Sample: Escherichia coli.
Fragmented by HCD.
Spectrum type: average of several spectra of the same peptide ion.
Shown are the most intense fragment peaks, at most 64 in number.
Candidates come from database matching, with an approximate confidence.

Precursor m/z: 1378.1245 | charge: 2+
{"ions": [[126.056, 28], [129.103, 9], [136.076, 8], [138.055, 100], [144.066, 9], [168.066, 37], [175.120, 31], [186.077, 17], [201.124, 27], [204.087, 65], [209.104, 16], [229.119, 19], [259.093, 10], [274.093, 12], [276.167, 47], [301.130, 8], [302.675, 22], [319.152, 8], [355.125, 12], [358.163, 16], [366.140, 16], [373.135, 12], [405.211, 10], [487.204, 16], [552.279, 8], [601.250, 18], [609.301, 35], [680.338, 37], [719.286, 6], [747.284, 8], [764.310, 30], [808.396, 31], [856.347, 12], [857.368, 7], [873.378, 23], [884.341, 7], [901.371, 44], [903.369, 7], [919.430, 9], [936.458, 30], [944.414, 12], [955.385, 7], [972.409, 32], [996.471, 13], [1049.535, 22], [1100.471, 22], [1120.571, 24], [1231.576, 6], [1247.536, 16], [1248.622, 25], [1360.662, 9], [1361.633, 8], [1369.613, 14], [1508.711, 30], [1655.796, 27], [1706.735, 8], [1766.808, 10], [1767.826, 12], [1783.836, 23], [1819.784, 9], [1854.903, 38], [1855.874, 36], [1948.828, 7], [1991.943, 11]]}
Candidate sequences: {"DIEENYHAQFMEQALQQAGFETR": 0.99}
PTMs: none; Chemical formula: C119H175N33O41S; Calculated monoisotopic mass: 2754.2344 Da; Matched intensity: 68%; Residues whose order the peaks leave open: D1-I2, M11-E12
Annotated peaks:
276.17,y(2)+
901.37,b(7)+
1854.90,y(16)+
680.34,y(6)+
609.30,y(5)+
972.41,b(8)+
808.40,y(7)+
175.12,y(1)+
764.31,b(6)+
1508.71,y(13)+
936.46,y(8)+
1655.80,y(14)+
201.12,a(2)+
1248.62,y(11)+
1120.57,y(10)+
873.38,a(7)+
1783.84,y(15)+
1049.54,y(9)+
1100.47,b(9)+
229.12,b(2)+
601.25,b(5)+
358.16,b(3)+
209.10,int. HA
1247.54,b(10)+
487.20,b(4)+
1369.61,prec-NH3++
996.47,y(17)++
1767.83,y(15)-NH3+ isotope
355.13,int. EEN-H2O
373.14,int. EEN
944.41,a(8)+
1991.94,y(17)+
259.09,int. EE
1766.81,y(15)-NH3+
405.21,y(3)+
919.43,y(8)-NH3+
1819.78,b(15)+
1360.66,y(12)-NH3+
136.08,immonium Y
301.13,int. YH
552.28,y(4)+
1706.74,b(14)+
747.28,b(6)-NH3+
955.39,b(8)-NH3+
884.34,b(7)-NH3+